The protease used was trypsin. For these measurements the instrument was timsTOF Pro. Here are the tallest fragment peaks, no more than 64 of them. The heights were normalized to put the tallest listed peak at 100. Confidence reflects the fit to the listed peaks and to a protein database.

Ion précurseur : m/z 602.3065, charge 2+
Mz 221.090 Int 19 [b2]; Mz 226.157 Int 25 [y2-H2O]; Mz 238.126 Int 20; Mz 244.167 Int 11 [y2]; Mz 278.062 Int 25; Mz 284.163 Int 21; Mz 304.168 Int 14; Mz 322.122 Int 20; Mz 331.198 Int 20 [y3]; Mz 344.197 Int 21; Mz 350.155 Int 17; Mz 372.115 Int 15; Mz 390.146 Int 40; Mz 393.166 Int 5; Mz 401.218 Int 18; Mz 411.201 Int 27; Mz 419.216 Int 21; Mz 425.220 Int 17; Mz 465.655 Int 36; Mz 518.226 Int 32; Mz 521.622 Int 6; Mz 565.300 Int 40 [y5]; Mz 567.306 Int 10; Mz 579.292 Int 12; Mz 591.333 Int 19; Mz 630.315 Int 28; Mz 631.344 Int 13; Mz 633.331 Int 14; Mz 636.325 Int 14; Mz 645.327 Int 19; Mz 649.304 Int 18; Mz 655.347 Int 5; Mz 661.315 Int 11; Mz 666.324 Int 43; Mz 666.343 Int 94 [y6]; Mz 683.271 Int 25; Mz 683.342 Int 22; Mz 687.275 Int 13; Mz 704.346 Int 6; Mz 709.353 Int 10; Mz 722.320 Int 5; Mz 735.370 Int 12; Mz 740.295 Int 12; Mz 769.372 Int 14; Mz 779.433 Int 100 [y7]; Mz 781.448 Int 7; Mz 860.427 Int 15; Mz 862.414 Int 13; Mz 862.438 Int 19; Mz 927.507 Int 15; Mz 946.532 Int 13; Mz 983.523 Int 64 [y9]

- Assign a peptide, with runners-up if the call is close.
  GYGFLTFSSPK (very high, 99%)